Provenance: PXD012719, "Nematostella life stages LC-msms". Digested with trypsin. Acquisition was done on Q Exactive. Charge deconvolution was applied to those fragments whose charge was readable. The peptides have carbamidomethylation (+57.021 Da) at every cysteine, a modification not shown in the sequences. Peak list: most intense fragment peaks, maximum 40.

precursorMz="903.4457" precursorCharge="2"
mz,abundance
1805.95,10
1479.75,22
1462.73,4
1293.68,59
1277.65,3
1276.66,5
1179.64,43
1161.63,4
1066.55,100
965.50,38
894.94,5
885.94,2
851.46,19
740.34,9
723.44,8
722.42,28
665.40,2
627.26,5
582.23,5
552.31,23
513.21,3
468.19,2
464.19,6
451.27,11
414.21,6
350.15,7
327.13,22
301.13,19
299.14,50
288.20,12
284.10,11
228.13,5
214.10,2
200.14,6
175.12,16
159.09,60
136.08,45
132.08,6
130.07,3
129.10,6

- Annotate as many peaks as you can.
  175.12 → y1 +R
288.20 → y2 +L
451.27 → y3 +Y
552.31 → y4 +T
665.40 → y5 +I
722.42 → y6 +G
851.46 → y7 +E
965.50 → y8 +N
1066.55 → y9 +T
1179.64 → y10 +L
1293.68 → y11 +N
1479.75 → y12 +W
327.13 → b2 +YY
513.21 → b3 +W
627.26 → b4 +N
740.34 → b5 +L
1161.63 → y10-H2O
1276.66 → y11-NH3
1462.73 → y12-NH3
299.14 → a2
894.94 → p-NH3++
200.14 → NL-CO internal
228.13 → NL internal
301.13 → WN internal
350.15 → YW internal
414.21 → WNL internal
464.19 → YWN internal
136.08 → Imm-Y
159.09 → Imm-W

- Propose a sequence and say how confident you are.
  - YYWNLTNEGITYLR (0.99)

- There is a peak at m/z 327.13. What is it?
  The ion b2 accounts for m/z 327.13: the first 2 residues (YY), charge 1+.

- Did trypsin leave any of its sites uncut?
  There are none.

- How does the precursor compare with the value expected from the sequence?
  By calculation the m/z is 903.4465, which means an error of -0.9 ppm.

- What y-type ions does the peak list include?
  y1, y2, y3, y4, y5, y6, y7, y8, y9, y10, y11 and y12.